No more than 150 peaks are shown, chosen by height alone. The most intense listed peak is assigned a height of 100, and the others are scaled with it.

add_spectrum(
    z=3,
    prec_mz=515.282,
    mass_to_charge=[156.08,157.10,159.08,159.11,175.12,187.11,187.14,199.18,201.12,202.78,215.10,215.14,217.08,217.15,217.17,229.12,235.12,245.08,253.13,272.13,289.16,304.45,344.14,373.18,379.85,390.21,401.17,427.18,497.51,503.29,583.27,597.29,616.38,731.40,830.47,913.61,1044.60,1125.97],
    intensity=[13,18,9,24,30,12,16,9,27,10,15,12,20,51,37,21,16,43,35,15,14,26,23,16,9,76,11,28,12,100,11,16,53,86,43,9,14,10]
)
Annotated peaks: 175.12 = y1; 289.16 = y2; 390.21 = y3; 503.29 = y4; 616.38 = y5; 731.40 = y6; 830.47 = y7; 1044.60 = y9; 157.10 = b2; 272.13 = b3; 401.17 = b4; 373.18 = y3-NH3; 583.27 = b6-H2O; 187.11 = internal VD-CO; 187.14 = internal TI-CO; 201.12 = internal VT; 215.10 = internal VD; 215.14 = internal TI; 217.08 = internal DE-CO; 229.12 = internal EV; 245.08 = internal DE; 344.14 = internal VDE
Suggested sequence: GVDEVTIVN(+0.98)ILTNR
Confidence: secure, 99%
Matched intensity: 68%; Cleavages seen: 11 of 13; Source protein: Annexin A2 (ANXA2, P07355); Location: 50-63; Precursor neutral mass: 1542.824 Da

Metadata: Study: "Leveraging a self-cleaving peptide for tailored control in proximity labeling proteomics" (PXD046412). Species: Homo sapiens. Sample details: material: cells; extract: streptavidin pull-down of biotinylated proteins. The peptides result from digestion with trypsin. The mass spectrometer used for acquisition was Q Exactive HF. These are deconvoluted peaks, so an ion of higher charge, the precursor included, can appear at its 1+ m/z.